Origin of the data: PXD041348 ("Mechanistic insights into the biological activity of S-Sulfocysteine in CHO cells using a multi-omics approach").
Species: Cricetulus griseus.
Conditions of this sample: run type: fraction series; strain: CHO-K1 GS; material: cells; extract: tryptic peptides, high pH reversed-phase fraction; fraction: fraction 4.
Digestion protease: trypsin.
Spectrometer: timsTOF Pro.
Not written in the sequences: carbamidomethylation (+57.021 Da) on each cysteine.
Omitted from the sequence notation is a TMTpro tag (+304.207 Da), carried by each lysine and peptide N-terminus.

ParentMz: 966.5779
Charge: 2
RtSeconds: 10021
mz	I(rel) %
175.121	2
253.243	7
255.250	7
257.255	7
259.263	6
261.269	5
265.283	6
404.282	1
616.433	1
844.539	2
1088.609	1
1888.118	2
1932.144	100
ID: VLVLDFVTPTPLGTR, probability 90%
PTMs: only the fixed ones
Formula: C84[13C]7H151N19[15N]2O24
Monoisotopic mass: 1931.1416 Da
Explained intensity: 73%
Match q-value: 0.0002
Neutral mass: 1931.141 Da
Order not fixed by the main ion series: L2-V3, L4-D5, F6-T14
Assignments: 1932.144: parent; 175.121: y1; 844.539: b5; 1088.609: y10; 616.433: b3; 404.282: b1